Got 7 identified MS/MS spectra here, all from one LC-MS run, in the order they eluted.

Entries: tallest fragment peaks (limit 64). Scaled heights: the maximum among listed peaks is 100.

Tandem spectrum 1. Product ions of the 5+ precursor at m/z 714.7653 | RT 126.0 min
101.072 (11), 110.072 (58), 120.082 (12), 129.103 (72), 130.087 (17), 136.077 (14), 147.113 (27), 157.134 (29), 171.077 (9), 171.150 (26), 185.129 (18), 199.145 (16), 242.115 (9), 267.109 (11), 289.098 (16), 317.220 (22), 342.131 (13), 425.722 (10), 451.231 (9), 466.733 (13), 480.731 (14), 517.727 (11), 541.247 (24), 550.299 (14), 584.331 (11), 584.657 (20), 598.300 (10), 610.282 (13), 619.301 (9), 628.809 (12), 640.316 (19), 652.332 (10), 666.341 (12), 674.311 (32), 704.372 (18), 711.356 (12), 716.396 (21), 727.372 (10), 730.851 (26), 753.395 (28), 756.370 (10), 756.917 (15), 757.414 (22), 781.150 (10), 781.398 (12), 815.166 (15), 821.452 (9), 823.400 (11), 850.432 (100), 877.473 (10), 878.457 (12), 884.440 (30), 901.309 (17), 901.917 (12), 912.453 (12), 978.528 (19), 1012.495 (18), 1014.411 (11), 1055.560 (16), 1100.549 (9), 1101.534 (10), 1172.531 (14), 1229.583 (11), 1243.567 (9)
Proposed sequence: ALEHVDGTHVC[+57.0215]QLPEDQKGNIHLKPSFSDGLK
Confidence: 0.90
Precursor error: +4.7 ppm
Share of listed intensity explained: 55%
Protein match: Integrin beta-4 (ITGB4, P16144)
Species: Homo sapiens
Assigned peaks: 850.432: y_8, 129.103: y_1-H2O, 110.072: H immonium, 674.311: b_12^2+, 157.134: a_2, 147.113: y_1, 730.851: b_13^2+, 317.220: y_3, 757.414: y_14^2+ isotope, 978.528: y_9, 185.129: b_2, 130.087: y_1-NH3, 1055.560: y_19^2+, 289.098: internal C[+57.0215]Q, 756.917: y_14^2+, 480.731: b_9^2+, 550.299: b_5, 610.282: b_11^2+, 342.131: internal PED, 120.082: F immonium, 711.356: precursor-NH3^5+, 666.341: y_6, 101.072: Q immonium, 823.400: b_8, 267.109: internal EH, 425.722: y_8^2+, 451.231: b_4

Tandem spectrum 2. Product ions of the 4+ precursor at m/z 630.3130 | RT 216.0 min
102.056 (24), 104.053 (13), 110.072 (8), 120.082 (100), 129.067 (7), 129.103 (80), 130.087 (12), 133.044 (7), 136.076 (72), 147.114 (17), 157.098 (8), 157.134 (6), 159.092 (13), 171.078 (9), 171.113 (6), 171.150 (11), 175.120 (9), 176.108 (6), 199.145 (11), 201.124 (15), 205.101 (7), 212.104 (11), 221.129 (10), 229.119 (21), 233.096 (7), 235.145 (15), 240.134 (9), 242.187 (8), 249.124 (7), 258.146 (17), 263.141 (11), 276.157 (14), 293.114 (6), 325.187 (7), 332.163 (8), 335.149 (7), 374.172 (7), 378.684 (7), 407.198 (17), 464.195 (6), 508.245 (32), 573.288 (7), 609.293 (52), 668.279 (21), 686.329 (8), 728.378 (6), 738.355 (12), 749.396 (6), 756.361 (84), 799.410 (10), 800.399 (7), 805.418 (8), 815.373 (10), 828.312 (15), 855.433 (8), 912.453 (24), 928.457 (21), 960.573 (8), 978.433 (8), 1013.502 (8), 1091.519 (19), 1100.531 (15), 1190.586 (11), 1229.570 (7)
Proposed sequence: IKWGDAGAEYVVESTGVFTTMEK
Confidence: 0.99
Precursor error: +5.2 ppm
Share of listed intensity explained: 80%
Protein match: Glyceraldehyde-3-phosphate dehydrogenase (GAPDH, P04406)
Species: Homo sapiens
Assigned peaks: 120.082: F immonium, 756.361: y_6, 129.103: y_1-H2O, 136.076: Y immonium, 609.293: y_5, 508.245: y_4, 102.056: E immonium, 912.453: y_8, 928.457: b_9, 229.119: internal VE, 1091.519: b_10, 147.114: y_1, 258.146: y_2-H2O, 407.198: y_3, 235.145: internal YV-CO, 1100.531: y_10, 201.124: internal VE-CO, 276.157: y_2, 104.053: M immonium, 159.092: W immonium, 738.355: y_6-H2O, 130.087: y_1-NH3, 171.150: internal VV-CO, 199.145: internal VV, 263.141: internal YV, 1190.586: b_11, 221.129: internal FT-CO, 799.410: b_8, 1013.502: y_9, 242.187: b_2, 157.098: internal GV, 855.433: y_7, 378.684: y_6^2+, 1229.570: y_11, 129.067: internal AG, 205.101: internal TM-CO, 233.096: internal TM, 249.124: internal FT, 293.114: internal EY, 728.378: b_7

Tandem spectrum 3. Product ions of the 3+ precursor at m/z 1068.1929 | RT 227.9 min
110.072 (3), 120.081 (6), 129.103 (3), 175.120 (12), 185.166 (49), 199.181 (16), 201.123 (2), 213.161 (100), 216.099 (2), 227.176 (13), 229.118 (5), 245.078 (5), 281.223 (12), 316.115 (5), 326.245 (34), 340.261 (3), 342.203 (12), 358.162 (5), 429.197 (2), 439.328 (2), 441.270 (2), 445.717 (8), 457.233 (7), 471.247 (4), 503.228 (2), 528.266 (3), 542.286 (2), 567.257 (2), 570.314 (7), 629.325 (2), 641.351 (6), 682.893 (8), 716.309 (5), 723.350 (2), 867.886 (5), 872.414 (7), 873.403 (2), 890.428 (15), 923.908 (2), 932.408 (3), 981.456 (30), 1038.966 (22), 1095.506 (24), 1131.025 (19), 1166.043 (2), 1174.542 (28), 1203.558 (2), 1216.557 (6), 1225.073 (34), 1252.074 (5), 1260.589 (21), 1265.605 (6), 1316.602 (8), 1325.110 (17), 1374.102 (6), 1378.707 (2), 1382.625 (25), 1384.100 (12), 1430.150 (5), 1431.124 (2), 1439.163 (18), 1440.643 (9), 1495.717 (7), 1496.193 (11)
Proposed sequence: VLILDEATSALDVQC[+57.0215]EQALQDWNSRGDR
Confidence: 0.99
Precursor error: +6.5 ppm
Share of listed intensity explained: 83%
Protein match: Antigen peptide transporter 2 (TAP2, Q03519)
Species: Homo sapiens
Assigned peaks: 213.161: b_2, 185.166: a_2, 326.245: b_3, 1225.073: y_21^2+, 981.456: y_16^2+, 1174.542: y_20^2+, 1382.625: y_24^2+, 1095.506: y_18^2+, 1038.966: y_17^2+, 1260.589: y_22^2+, 1131.025: y_19^2+, 1439.163: y_25^2+, 1325.110: y_23^2+, 199.181: internal LI-CO, 890.428: y_7, 227.176: internal LI, 175.120: y_1, 342.203: internal ILD, 1316.602: y_23-NH3^2+, 445.717: y_7^2+, 872.414: y_7-H2O, 1495.717: y_26^2+, 1374.102: y_24-NH3^2+, 1216.557: y_21-NH3^2+, 358.162: internal LDE, 316.115: internal DEA, 867.886: y_14^2+, 1430.150: y_25-H2O^2+, 245.078: internal DE, 1252.074: y_22-NH3^2+, 229.118: internal LD, 471.247: internal ILDE, 340.261: internal LIL, 723.350: y_12^2+, 1166.043: y_20-NH3^2+, 873.403: y_7-NH3, 429.197: internal LDEA, 439.328: b_4, 201.123: internal LD-CO, 503.228: y_8^2+, 567.257: y_9^2+

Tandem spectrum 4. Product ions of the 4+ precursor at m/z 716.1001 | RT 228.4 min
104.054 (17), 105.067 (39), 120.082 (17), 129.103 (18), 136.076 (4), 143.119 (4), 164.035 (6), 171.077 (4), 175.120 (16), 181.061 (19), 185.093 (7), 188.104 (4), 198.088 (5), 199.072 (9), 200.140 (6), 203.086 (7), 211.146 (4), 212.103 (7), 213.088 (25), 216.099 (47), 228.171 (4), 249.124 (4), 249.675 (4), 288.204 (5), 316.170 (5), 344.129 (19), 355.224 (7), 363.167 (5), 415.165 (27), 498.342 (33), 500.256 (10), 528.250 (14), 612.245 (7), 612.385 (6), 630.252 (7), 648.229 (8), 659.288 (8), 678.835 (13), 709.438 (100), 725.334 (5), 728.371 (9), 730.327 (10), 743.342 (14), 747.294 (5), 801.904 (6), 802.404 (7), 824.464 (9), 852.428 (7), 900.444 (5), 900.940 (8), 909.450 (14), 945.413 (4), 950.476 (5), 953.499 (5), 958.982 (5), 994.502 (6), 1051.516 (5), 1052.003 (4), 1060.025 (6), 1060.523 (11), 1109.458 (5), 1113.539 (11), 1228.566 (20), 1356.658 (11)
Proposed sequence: SQPDMAIMAVNTFVKDC[+57.0215]EDPNPLIR
Confidence: 0.99
Precursor error: +5.4 ppm
Share of listed intensity explained: 80%
Protein match: AP-1 complex subunit beta-1 (AP1B1, Q10567)
Species: Homo sapiens
Assigned peaks: 709.438: y_6, 216.099: b_2, 498.342: y_4, 415.165: internal PDMA, 213.088: internal PD, 1228.566: y_10, 344.129: internal PDM, 120.082: F immonium, 104.054: M immonium, 175.120: y_1, 743.342: b_7, 528.250: internal PDMAI, 909.450: y_15^2+, 678.835: y_11^2+, 1113.539: y_9, 1356.658: y_11, 1060.523: y_18^2+ isotope, 199.072: b_2-NH3, 824.464: y_7, 728.371: y_12^2+, 900.940: y_15-NH3^2+, 659.288: internal PDMAIM, 802.404: y_13^2+ isotope, 612.245: b_6-H2O, 185.093: internal PD-CO, 852.428: y_14^2+, 212.103: internal PN, 203.086: internal MA, 355.224: y_6^2+, 630.252: b_6, 1060.025: y_18^2+, 801.904: y_13^2+, 994.502: y_17^2+, 612.385: y_5, 725.334: b_7-H2O, 900.444: y_15-H2O^2+, 288.204: y_2, 198.088: b_2-H2O, 958.982: y_16^2+, 363.167: internal NTF, 1051.516: y_18-NH3^2+, 950.476: y_16-NH3^2+, 316.170: internal MAI, 249.124: internal TF, 249.675: y_4^2+, 228.171: internal VK, 188.104: a_2, 945.413: b_9, 211.146: internal PL

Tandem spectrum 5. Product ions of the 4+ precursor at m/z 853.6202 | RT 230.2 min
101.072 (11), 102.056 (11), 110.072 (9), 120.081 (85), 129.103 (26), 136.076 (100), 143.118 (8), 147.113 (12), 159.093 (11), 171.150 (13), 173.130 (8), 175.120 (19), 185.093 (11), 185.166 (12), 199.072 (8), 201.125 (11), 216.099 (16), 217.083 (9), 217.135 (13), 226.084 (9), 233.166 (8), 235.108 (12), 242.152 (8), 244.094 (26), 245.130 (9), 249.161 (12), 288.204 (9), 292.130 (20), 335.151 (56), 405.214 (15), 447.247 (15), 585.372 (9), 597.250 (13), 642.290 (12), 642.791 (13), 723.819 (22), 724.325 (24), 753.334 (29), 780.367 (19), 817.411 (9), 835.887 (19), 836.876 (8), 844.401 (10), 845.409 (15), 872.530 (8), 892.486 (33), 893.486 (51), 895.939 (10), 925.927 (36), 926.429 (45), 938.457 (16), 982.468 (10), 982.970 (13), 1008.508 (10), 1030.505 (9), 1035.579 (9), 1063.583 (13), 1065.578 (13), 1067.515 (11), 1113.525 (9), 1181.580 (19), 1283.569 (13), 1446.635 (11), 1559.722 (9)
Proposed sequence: NESC[+57.0215]SENYTTDFIYQLYSEEGKGVFDC[+57.0215]R
Confidence: 0.90
Precursor error: +5.1 ppm
Share of listed intensity explained: 62%
Protein match: ATP-dependent 6-phosphofructokinase, platelet type (PFKP, Q01813)
Species: Homo sapiens
Assigned peaks: 136.076: Y immonium, 120.081: F immonium, 335.151: y_2, 926.429: y_15^2+ isotope, 925.927: y_15^2+, 753.334: y_6, 244.094: b_2, 724.325: y_12^2+ isotope, 723.819: y_12^2+, 292.130: internal YQ, 175.120: y_1, 780.367: y_13^2+, 835.887: y_14-NH3^2+, 216.099: a_2, 938.457: y_8, 405.214: internal IYQ, 982.970: y_16^2+ isotope, 1283.569: y_11, 597.250: y_4, 642.791: y_11^2+ isotope, 642.290: y_11^2+, 1446.635: y_12, 101.072: Q immonium, 102.056: E immonium, 844.401: y_14^2+, 982.468: y_16^2+, 226.084: b_2-H2O, 1559.722: y_13, 1113.525: y_18^2+, 217.083: y_3-NH3^2+, 242.152: internal QL

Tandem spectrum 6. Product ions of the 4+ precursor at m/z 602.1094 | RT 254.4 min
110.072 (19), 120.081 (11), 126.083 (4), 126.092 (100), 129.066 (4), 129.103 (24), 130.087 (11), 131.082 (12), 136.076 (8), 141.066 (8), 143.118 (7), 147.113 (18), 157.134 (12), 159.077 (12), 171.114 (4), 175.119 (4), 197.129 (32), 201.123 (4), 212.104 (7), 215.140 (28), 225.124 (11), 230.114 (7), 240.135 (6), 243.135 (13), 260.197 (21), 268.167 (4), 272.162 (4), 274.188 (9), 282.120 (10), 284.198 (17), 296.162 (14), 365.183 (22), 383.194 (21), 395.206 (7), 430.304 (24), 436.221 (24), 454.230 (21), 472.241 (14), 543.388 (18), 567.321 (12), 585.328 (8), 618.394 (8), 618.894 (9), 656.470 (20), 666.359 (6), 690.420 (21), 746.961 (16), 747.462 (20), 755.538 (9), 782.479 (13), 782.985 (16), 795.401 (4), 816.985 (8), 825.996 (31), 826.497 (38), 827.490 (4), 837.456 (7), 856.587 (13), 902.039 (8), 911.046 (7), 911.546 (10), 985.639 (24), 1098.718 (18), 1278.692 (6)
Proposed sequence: ELASALK[+42.0106]SALSGHLETVILGLLK
Confidence: 0.99
Precursor error: +6.0 ppm
Share of listed intensity explained: 82%
Assigned peaks: 126.092: K(ac)-NH3 immonium, 826.497: y_16^2+ isotope, 825.996: y_16^2+, 215.140: a_2, 129.103: y_1-H2O, 430.304: y_4, 985.639: y_9, 454.230: b_5-H2O, 260.197: y_2, 383.194: b_4-H2O, 690.420: y_13^2+, 656.470: y_6, 747.462: y_14^2+ isotope, 110.072: H immonium, 147.113: y_1, 1098.718: y_10, 543.388: y_5, 284.198: internal LK[+42.0106], 746.961: y_14^2+, 782.985: y_15^2+ isotope, 296.162: b_3-H2O, 472.241: b_5, 243.135: b_2, 782.479: y_15^2+, 856.587: y_8, 131.082: internal AS-CO, 567.321: b_6-H2O, 159.077: internal AS, 225.124: b_2-H2O, 130.087: y_1-NH3, 911.546: y_17^2+ isotope, 282.120: internal SGH, 618.894: y_11^2+ isotope, 755.538: y_7, 902.039: y_17-H2O^2+, 585.328: b_6, 618.394: y_11^2+, 816.985: y_16-H2O^2+, 141.066: internal AS-H2O, 230.114: internal ASA, 395.206: internal LSGH, 911.046: y_17^2+, 212.104: internal ASA-H2O, 143.118: K(ac) immonium, 171.114: internal LG, 272.162: internal LAS, 201.123: internal LS

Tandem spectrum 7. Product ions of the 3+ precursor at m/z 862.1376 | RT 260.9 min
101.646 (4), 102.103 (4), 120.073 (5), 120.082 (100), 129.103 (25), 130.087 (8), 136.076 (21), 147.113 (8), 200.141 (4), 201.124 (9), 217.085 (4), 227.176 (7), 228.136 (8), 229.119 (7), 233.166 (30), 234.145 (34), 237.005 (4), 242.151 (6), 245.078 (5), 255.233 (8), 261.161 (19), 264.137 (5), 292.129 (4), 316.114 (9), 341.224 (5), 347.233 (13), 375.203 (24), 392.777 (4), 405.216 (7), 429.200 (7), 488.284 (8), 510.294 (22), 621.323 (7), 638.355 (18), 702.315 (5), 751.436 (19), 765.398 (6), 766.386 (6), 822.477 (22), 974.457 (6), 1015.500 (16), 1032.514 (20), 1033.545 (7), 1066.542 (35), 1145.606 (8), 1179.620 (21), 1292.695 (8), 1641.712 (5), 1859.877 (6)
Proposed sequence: FLNLLMNDAIFLLDEAIQYLSK
Confidence: 0.99
Precursor error: +9.7 ppm
Share of listed intensity explained: 88%
Protein match: Ubiquitin conjugation factor E4 A (UBE4A, Q14139)
Species: Homo sapiens
Assigned peaks: 120.082: F immonium, 1066.542: y_9, 234.145: y_2, 233.166: a_2, 129.103: y_1-H2O, 375.203: b_3, 510.294: y_4, 822.477: y_7, 1179.620: y_10, 136.076: Y immonium, 1032.514: b_9, 261.161: b_2, 751.436: y_6, 638.355: y_5, 1015.500: b_9-NH3, 347.233: y_3, 201.124: internal LS, 316.114: internal DEA, 130.087: y_1-NH3, 1145.606: b_10, 488.284: b_4, 147.113: y_1, 1292.695: b_11, 228.136: internal LN, 227.176: internal LL, 405.216: internal IQY, 229.119: internal LD, 621.323: y_5-NH3, 429.200: internal LDEA, 242.151: internal IQ, 245.078: internal DE, 264.137: internal QY-CO, 200.141: internal LN-CO, 292.129: internal QY

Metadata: The material is from Homo sapiens. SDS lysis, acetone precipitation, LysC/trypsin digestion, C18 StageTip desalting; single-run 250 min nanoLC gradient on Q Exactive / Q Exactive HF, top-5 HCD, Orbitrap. Recorded for this sample: material: cell line; strain: OVCA433. The sample was digested using trypsin. Fragmentation by HCD.